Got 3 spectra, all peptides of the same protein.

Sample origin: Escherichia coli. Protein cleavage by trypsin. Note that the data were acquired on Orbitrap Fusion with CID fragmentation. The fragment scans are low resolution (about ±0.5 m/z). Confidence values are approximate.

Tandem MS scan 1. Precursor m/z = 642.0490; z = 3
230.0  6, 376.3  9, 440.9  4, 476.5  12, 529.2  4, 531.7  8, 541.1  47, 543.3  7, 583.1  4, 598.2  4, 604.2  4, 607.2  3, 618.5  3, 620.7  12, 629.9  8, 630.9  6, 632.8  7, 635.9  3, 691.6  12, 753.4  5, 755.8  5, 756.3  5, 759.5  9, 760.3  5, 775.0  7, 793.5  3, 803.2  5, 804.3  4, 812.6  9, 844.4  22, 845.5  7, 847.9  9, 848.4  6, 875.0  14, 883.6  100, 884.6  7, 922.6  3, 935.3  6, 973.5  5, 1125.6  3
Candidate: [TMT6plex]-AIEWDEAFK[TMT6plex]K[TMT6plex]
Confidence: firm
Peak identities: 376.3 y1; 440.9 y3^2; 476.5 y4^2; 541.1 y5^2; 543.3 b3; 691.6 y7^2; 775.0 b9^2; 812.6 y9^2; 844.4 b5; 845.5 b5 isotope; 973.5 b6

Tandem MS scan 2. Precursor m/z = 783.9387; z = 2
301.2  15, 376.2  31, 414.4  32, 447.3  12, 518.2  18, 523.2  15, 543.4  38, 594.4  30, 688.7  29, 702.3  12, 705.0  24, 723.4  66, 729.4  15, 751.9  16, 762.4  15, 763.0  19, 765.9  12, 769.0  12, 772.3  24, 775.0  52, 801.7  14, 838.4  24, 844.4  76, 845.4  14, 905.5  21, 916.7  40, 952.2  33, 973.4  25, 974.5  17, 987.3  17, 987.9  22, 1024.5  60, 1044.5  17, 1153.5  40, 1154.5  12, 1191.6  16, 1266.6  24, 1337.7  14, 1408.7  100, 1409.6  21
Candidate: [TMT6plex]-AIEWDEAFK[TMT6plex]
Confidence: firm
Peak identities: 301.2 b1; 376.2 y1; 414.4 b2; 523.2 y2; 543.4 b3; 594.4 y3; 723.4 y4; 729.4 b4; 775.0 precursor-H2O^2; 838.4 y5; 844.4 b5; 845.4 b5 isotope; 973.4 b6; 974.5 b6 isotope; 1024.5 y6; 1044.5 b7; 1153.5 y7; 1154.5 y7 isotope; 1191.6 b8; 1266.6 y8

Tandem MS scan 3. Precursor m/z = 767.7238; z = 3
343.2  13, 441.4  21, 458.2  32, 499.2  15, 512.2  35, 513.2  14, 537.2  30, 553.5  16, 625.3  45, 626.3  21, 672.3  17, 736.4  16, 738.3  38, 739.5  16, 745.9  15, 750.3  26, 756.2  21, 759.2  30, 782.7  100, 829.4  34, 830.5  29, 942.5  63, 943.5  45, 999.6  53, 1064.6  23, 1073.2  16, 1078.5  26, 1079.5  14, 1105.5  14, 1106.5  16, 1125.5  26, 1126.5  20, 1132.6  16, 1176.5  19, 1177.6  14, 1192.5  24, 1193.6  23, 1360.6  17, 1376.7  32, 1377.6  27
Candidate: [TMT6plex]-GPDWSGIYASDNAILAHER
Confidence: firm
Peak identities: 343.2 b4^2; 499.2 b3; 512.2 y4; 513.2 y4 isotope; 553.5 b8^2; 625.3 y5; 626.3 y5 isotope; 672.3 y18^3 or y12-NH3^2; 738.3 y6; 739.5 y6 isotope; 782.7 b13^2; 829.4 b6; 942.5 b7; 943.5 b7 isotope; 999.6 b17^2; 1105.5 b8; 1125.5 y10; 1126.5 y10 isotope; 1176.5 b9; 1177.6 b9 isotope; 1360.6 b11-H2O

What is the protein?
Asparagine synthetase B [glutamine-hydrolyzing] (asnB, P22106).

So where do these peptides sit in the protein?
GPDWSGIYASDNAILAHER (32-50), AIEWDEAFK (528-536), AIEWDEAFKK (528-537).

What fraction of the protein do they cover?
covered=29; length=554 residues; coverage=5%